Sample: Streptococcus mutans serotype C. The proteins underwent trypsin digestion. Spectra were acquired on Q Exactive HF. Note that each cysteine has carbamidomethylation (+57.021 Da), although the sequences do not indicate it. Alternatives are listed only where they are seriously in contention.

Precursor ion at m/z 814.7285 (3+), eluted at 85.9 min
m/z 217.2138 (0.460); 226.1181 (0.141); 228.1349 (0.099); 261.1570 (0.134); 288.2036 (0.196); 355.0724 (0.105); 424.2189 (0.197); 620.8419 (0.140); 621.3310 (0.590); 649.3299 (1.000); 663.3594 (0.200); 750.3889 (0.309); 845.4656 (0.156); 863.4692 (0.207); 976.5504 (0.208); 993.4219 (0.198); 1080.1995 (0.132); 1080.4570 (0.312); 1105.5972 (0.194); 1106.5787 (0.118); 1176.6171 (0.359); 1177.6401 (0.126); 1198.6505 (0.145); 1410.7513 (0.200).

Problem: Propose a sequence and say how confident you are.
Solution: NAINHLSILEAWSDNDPQYNK [very high]

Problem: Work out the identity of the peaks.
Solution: 226.1181: int. PQ; 228.1349: int. IN; 261.1570: y2; 424.2189: y3; 649.3299: y5; 663.3594: b6; 750.3889: b7; 845.4656: b8-H2O; 863.4692: b8; 976.5504: b9; 993.4219: y8; 1080.4570: y9; 1105.5972: b10; 1176.6171: b11